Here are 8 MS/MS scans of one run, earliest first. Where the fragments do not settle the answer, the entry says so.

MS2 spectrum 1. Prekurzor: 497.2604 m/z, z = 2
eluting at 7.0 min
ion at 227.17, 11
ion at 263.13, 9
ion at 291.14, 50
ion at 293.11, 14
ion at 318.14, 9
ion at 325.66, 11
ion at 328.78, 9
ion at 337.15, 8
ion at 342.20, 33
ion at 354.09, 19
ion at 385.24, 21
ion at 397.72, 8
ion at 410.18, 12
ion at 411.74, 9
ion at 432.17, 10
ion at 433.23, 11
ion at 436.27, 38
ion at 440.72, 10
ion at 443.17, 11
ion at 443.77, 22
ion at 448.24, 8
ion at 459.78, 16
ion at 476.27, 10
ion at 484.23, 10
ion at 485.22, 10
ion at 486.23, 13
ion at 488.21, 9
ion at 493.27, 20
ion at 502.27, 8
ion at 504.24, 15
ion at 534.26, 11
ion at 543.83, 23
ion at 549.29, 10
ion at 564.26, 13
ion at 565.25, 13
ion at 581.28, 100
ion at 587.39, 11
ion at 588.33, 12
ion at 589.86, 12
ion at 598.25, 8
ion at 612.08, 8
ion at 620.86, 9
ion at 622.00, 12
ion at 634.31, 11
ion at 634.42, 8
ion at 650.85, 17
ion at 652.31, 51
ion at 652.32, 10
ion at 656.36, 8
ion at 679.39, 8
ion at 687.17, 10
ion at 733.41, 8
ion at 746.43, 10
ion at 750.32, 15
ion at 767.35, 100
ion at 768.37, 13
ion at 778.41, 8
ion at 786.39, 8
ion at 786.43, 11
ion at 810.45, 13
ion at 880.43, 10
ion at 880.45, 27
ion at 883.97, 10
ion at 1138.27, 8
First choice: IIDAPGHRD
Posterior probability: 95%
Modifications: none; Elemental formula: C42H68N14O14; Precursor mass error: +2.3 ppm; Intensity explained: 41%; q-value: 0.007
Annotation:
| m/z | ion |
|---|---|
| 484.23 | y4 |
| 581.28 | y5 |
| 291.14 | y5^2+ |
| 652.31 | y6 |
| 767.35 | y7 |
| 880.43 | y8 |
| 440.72 | y8^2+ |
| 227.17 | b2 |
| 342.20 | b3 |
| 410.18 | y3-NH3 |
| 564.26 | y5-NH3 |
| 634.31 | y6-H2O |
| 750.32 | y7-NH3 |
| 448.24 | internal PGHR |

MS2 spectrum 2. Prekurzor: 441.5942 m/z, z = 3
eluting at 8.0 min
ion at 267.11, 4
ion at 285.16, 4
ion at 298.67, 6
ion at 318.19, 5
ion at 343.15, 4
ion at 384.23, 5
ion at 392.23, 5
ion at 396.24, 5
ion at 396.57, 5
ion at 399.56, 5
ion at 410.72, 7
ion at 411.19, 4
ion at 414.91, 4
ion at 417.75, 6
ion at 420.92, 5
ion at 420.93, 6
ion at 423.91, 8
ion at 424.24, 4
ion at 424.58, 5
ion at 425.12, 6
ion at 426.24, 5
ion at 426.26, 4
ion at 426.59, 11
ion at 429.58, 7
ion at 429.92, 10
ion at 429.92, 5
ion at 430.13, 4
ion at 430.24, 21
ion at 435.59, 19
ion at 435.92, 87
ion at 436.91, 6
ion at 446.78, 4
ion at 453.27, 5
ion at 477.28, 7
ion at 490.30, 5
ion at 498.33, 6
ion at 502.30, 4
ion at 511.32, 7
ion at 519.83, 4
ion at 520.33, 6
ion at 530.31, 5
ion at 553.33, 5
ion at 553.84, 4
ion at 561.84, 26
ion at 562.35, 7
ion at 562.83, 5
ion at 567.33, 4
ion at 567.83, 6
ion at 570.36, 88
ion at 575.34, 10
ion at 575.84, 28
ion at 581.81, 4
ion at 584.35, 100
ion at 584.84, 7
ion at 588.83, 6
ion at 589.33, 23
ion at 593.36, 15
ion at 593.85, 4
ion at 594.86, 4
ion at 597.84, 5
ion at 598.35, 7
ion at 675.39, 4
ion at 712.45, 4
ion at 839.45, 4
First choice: KSRIQVRLGEH
Posterior probability: 40%
Annotation:
| m/z | ion |
|---|---|
| 597.84 | y10^2+ |
| 712.45 | b6 |
| 519.83 | b9^2+ |
| 584.35 | b10^2+ |
| 267.11 | y2-H2O |
| 410.72 | y7-H2O^2+ |
| 588.83 | y10-H2O^2+ |
| 589.33 | y10-NH3^2+ |
| 298.67 | b5-NH3^2+ |
| 426.26 | b7-NH3^2+ |
| 511.32 | b9-NH3^2+ |
| 575.34 | b10-H2O^2+ |
| 575.84 | b10-NH3^2+ |
| 435.59 | precursor-H2O^3+ |
| 435.92 | precursor-NH3^3+ |
| 384.23 | internal QVR |

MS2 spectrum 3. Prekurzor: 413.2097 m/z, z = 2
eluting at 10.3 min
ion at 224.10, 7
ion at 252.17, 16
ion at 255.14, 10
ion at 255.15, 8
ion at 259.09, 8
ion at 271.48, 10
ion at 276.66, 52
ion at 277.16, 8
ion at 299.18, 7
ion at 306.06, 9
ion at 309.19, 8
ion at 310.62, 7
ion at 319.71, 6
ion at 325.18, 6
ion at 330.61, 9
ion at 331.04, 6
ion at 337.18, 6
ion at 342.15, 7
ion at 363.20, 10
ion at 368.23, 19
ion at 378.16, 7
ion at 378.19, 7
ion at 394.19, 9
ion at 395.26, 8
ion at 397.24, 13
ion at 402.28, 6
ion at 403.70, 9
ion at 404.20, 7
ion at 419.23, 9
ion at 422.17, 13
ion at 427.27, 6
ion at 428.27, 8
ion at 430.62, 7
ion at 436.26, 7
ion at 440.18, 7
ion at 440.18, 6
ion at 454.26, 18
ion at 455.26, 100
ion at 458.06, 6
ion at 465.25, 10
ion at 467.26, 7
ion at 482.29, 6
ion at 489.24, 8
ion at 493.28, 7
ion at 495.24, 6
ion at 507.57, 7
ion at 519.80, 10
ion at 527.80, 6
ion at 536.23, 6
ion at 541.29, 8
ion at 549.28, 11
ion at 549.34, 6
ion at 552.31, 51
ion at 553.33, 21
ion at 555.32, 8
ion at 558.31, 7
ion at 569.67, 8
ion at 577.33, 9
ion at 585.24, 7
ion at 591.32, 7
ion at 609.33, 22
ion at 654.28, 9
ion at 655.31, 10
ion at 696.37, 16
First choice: ESGPSIVH
Posterior probability: 98%
Modifications: none; Elemental formula: C35H56N10O13; Precursor mass error: +2.4 ppm; Intensity explained: 40%; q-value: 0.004
Annotation:
| m/z | ion |
|---|---|
| 368.23 | y3 |
| 455.26 | y4 |
| 552.31 | y5 |
| 276.66 | y5^2+ |
| 609.33 | y6 |
| 696.37 | y7 |
| 591.32 | y6-H2O |
| 440.18 | b5-H2O |
| 404.20 | precursor-H2O^2+ |
| 397.24 | internal PSIV |

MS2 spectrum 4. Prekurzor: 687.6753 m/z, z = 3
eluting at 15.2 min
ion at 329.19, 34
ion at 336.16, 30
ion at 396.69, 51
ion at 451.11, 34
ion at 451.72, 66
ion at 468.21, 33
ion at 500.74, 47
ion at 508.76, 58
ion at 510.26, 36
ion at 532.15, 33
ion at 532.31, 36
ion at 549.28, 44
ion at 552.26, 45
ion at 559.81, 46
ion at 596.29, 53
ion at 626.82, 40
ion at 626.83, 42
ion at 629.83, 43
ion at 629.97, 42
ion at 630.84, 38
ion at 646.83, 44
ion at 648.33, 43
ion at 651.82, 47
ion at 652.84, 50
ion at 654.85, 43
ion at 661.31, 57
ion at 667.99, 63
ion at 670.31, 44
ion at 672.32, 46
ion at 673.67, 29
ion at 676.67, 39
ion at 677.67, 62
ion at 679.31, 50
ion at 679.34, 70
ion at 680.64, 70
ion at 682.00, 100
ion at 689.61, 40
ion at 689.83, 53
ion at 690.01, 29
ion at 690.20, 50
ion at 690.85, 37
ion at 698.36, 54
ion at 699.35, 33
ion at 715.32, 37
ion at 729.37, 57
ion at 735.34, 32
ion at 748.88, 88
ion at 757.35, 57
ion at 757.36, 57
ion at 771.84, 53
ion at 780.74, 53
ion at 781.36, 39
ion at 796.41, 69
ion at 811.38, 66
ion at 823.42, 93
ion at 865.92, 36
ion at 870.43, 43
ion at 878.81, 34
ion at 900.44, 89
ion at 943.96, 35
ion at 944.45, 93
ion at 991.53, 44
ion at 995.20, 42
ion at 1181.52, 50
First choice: SSRSFTSGPGARISSSSFSR
Posterior probability: 99%
Modifications: none; Elemental formula: C85H137N29O31; Precursor mass error: +0.3 ppm; Intensity explained: 28%; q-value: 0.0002
Annotation:
| m/z | ion |
|---|---|
| 670.31 | y6 |
| 757.35 | y7 |
| 870.43 | y8 |
| 549.28 | y10^2+ |
| 654.85 | y13^2+ |
| 698.36 | y14^2+ |
| 748.88 | y15^2+ |
| 865.92 | y17^2+ |
| 596.29 | b12^2+ |
| 652.84 | b13^2+ |
| 900.44 | b18^2+ |
| 943.96 | b19^2+ |
| 689.83 | y14-NH3^2+ |
| 735.34 | b7-H2O |
| 396.69 | b8-H2O^2+ |
| 682.00 | precursor-NH3^3+ |
| 336.16 | internal SFT |

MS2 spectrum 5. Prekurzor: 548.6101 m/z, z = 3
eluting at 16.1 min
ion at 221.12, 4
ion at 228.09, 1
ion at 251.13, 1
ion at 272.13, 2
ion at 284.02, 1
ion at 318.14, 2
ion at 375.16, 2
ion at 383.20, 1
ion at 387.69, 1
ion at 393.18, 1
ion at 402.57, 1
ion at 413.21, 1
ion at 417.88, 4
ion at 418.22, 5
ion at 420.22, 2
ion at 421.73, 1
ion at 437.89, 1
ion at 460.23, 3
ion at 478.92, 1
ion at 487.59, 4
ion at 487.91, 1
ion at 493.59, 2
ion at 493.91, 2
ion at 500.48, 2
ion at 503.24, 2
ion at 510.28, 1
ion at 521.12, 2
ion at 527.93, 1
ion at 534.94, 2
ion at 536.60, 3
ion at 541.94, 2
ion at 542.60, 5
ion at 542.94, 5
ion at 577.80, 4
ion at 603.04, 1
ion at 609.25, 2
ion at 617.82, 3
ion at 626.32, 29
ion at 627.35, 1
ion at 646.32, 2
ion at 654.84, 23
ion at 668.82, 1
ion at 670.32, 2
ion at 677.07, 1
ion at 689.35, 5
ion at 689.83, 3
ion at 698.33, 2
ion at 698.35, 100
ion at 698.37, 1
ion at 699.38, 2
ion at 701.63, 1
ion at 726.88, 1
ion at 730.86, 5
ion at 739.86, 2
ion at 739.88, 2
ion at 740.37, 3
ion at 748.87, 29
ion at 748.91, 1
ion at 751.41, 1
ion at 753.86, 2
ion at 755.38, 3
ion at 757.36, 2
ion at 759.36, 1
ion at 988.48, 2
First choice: FTSGPGARISSSSFSR
Posterior probability: 99%
Modifications: none; Elemental formula: C70H110N22O24; Precursor mass error: +1.3 ppm; Intensity explained: 72%; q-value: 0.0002
Annotation:
| m/z | ion |
|---|---|
| 670.32 | y6 |
| 757.36 | y7 |
| 577.80 | y11^2+ |
| 626.32 | y12^2+ |
| 654.84 | y13^2+ |
| 698.35 | y14^2+ |
| 748.87 | y15^2+ |
| 393.18 | b4 |
| 387.69 | b8^2+ |
| 617.82 | y12-NH3^2+ |
| 646.32 | y13-NH3^2+ |
| 689.35 | y14-H2O^2+ |
| 689.83 | y14-NH3^2+ |
| 739.88 | y15-H2O^2+ |
| 740.37 | y15-NH3^2+ |
| 318.14 | b3-H2O |
| 375.16 | b4-H2O |
| 542.60 | precursor-H2O^3+ |
| 542.94 | precursor-NH3^3+ |

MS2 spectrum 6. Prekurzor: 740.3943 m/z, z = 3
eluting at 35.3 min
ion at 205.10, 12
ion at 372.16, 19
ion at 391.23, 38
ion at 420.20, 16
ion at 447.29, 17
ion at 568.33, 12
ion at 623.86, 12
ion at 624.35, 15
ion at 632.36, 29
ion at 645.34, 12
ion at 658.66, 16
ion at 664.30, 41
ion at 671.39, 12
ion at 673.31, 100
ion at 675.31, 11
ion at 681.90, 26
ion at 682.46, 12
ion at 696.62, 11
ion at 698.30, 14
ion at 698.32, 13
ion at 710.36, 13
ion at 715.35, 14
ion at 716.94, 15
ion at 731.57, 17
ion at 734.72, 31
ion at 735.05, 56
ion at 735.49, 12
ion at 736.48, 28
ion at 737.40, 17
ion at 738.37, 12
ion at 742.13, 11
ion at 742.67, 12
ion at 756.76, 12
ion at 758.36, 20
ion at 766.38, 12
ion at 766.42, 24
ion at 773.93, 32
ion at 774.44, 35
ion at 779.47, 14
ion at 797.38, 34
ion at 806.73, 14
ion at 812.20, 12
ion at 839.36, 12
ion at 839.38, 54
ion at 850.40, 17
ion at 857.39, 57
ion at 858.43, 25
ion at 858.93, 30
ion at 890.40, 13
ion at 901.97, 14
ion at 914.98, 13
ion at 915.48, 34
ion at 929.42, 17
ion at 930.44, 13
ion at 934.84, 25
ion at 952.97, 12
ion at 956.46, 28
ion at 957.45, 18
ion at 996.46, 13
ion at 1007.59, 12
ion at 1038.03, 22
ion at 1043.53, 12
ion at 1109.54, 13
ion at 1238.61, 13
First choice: RTWNDPSVQQDIKFLPFK
Posterior probability: 99%
Modifications: none; Elemental formula: C103H155N27O28; Precursor mass error: +3.4 ppm; Intensity explained: 48%; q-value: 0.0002
Annotation:
| m/z | ion |
|---|---|
| 391.23 | y3 |
| 779.47 | y6 |
| 1007.59 | y8 |
| 568.33 | y9^2+ |
| 632.36 | y10^2+ |
| 681.90 | y11^2+ |
| 773.93 | y13^2+ |
| 673.31 | b5 |
| 857.39 | b7 |
| 956.46 | b8 |
| 664.30 | b11^2+ |
| 858.43 | b14^2+ |
| 914.98 | b15^2+ |
| 839.38 | b7-H2O |
| 420.20 | b7-H2O^2+ |
| 734.72 | precursor-NH3^3+ |
| 735.05 | precursor-NH3^3+ iso1 |
| 774.44 | y13^2+ iso1 |
| 858.93 | b14^2+ iso1 |

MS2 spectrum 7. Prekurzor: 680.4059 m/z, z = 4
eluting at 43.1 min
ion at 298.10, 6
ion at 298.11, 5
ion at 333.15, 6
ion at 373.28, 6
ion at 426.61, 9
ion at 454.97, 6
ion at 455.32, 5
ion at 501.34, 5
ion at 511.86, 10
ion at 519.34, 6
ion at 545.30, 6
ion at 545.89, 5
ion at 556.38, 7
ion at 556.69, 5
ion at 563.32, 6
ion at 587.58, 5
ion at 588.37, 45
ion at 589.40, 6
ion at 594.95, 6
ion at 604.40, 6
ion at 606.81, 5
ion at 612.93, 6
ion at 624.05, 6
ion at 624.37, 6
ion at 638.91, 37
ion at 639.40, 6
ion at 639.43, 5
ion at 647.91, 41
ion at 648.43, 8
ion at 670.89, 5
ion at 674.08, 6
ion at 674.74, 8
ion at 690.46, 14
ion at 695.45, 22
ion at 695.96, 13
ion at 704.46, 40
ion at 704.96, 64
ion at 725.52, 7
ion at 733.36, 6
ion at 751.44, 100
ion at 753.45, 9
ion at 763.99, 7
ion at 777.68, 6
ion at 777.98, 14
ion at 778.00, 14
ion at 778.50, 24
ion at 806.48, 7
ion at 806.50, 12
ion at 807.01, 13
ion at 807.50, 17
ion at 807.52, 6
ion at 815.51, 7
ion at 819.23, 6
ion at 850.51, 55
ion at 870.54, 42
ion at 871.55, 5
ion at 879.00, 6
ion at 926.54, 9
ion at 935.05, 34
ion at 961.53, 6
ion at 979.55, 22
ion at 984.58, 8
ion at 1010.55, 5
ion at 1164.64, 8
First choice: KNKLKLALIGQSLFGQEVYSQLLK
Posterior probability: 99%
Modifications: none; Elemental formula: C126H212N32O34; Precursor mass error: +3.7 ppm; Intensity explained: 69%; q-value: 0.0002
Annotation:
| m/z | ion |
|---|---|
| 373.28 | y3 |
| 501.34 | y4 |
| 588.37 | y5 |
| 751.44 | y6 |
| 850.51 | y7 |
| 979.55 | y8 |
| 1164.64 | y10 |
| 725.52 | b6 |
| 455.32 | b8^2+ |
| 511.86 | b9^2+ |
| 604.40 | b11^2+ |
| 647.91 | b12^2+ |
| 704.46 | b13^2+ |
| 777.98 | b14^2+ |
| 806.50 | b15^2+ |
| 870.54 | b16^2+ |
| 935.05 | b17^2+ |
| 984.58 | b18^2+ |
| 961.53 | y8-H2O |
| 545.30 | y9-H2O^2+ |
| 638.91 | b12-H2O^2+ |
| 639.40 | b12-NH3^2+ |
| 695.45 | b13-H2O^2+ |
| 926.54 | b17-NH3^2+ |
| 333.15 | internal FGQ |
| 704.96 | b13^2+ iso1 |
| 807.01 | b15^2+ iso1 |

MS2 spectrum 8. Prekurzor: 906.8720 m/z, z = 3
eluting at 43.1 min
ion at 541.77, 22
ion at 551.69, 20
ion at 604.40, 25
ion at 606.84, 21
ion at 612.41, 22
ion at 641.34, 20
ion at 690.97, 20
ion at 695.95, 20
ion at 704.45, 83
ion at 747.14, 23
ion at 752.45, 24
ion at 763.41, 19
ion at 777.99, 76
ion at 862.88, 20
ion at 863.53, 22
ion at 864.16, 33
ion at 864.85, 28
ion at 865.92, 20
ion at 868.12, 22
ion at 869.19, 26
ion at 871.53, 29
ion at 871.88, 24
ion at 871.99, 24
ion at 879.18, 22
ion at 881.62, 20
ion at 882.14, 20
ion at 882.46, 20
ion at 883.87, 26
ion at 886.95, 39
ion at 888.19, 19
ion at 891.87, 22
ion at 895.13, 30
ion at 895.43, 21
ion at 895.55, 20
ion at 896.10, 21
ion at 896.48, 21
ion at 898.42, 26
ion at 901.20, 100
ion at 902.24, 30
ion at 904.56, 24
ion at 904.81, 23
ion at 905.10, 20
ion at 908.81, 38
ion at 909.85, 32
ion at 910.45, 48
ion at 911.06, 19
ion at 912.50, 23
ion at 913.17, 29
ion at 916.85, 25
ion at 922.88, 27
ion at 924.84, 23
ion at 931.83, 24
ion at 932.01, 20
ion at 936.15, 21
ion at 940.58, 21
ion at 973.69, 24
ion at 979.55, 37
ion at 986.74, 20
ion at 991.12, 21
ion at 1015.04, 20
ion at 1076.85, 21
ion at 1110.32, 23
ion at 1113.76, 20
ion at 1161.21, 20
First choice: KNKLKLALIGQSLFGQEVYSQLLK
Posterior probability: 60%
Annotation:
| m/z | ion |
|---|---|
| 979.55 | y8 |
| 612.41 | b5 |
| 604.40 | b11^2+ |
| 704.45 | b13^2+ |
| 777.99 | b14^2+ |
| 896.48 | y16-H2O^2+ |
| 901.20 | precursor-NH3^3+ |

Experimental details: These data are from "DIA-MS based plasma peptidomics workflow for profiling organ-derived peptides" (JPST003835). The biological source of the sample is Mus musculus. Sample details: material: pancreas; extract: endogenous peptide extract. The analysis was done without digesting the sample with a protease. Spectrometer: timsTOF HT.